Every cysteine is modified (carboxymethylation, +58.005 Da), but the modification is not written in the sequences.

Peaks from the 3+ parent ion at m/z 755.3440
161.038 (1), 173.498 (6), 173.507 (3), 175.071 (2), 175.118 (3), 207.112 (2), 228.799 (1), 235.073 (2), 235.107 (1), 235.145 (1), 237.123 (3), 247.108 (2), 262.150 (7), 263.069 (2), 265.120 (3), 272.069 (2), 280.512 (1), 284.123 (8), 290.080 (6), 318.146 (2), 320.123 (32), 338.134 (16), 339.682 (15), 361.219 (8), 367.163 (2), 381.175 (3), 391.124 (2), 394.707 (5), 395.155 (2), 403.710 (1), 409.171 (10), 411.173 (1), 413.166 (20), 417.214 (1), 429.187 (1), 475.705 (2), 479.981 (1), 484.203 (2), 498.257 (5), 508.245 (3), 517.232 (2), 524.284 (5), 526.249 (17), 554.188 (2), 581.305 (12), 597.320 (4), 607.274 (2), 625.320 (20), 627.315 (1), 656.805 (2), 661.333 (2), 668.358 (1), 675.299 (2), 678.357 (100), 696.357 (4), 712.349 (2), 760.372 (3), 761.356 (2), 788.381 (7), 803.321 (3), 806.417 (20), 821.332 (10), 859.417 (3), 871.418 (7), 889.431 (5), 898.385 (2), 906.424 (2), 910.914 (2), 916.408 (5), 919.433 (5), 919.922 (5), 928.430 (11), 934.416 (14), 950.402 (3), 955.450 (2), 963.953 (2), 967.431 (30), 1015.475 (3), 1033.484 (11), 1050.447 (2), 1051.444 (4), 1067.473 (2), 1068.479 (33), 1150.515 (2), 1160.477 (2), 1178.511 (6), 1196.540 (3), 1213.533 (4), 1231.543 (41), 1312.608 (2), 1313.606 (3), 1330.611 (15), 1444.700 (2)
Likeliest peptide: SSYAPGEEIVYTCQPGYVSR (almost certain, 99%)
Formula: C99H146N24O35S; Precursor error: -0.1 ppm; Explained intensity: 84%; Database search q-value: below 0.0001; Precursor neutral mass: 2263.010 Da
Peak labels: b2 at 175.071 | y1 at 175.118 | internal-YA-CO at 207.112 | internal-TC-CO at 235.073 | internal-YA at 235.107 | internal-YT-CO at 237.123 | internal-YT-H2O at 247.108 | y2 at 262.150 | internal-TC at 263.069 | internal-YT at 265.120 | internal-PGE at 284.123 | internal-CQ at 290.080 | internal-PGY at 318.146 | b3-H2O at 320.123 | b3 at 338.134 | y6++ at 339.682 | y3 at 361.219 | a4 at 381.175 | y7-H2O++ at 394.707 | y7++ at 403.710 | b4 at 409.171 | internal-PGEE at 413.166 | internal-PGYV at 417.214 | y8-NH3++ at 475.705 | y4 at 524.284 | internal-PGEEI at 526.249 | internal-YTCQ at 554.188 | y5 at 581.305 | y10-H2O++ at 607.274 | internal-PGEEIV at 625.320 | y11-H2O++ at 656.805 | y6-NH3 at 661.333 | y6 at 678.357 | b8-H2O at 803.321 | y7 at 806.417 | b8 at 821.332 | a9 at 906.424 | b9-H2O at 916.408 | y16-H2O++ at 919.433 | y16-NH3++ at 919.922 | y16++ at 928.430 | b9 at 934.416 | y8-NH3 at 950.402 | y17++ at 963.953 | y8 at 967.431 | b10-H2O at 1015.475 | b10 at 1033.484 | y9-NH3 at 1051.444 | y9 at 1068.479 | b11 at 1196.540 | y10-H2O at 1213.533 | y10 at 1231.543 | y11-H2O at 1312.608 | y11-H2O isotope at 1313.606 | y11 at 1330.611

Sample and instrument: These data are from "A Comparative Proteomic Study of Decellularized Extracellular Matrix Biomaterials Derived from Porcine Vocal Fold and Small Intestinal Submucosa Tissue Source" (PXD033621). Source species: Sus scrofa. Conditions of this sample: material: vocal fold; treatment: native (not decellularized). The enzyme used for digestion was trypsin. Instrument: Orbitrap Fusion.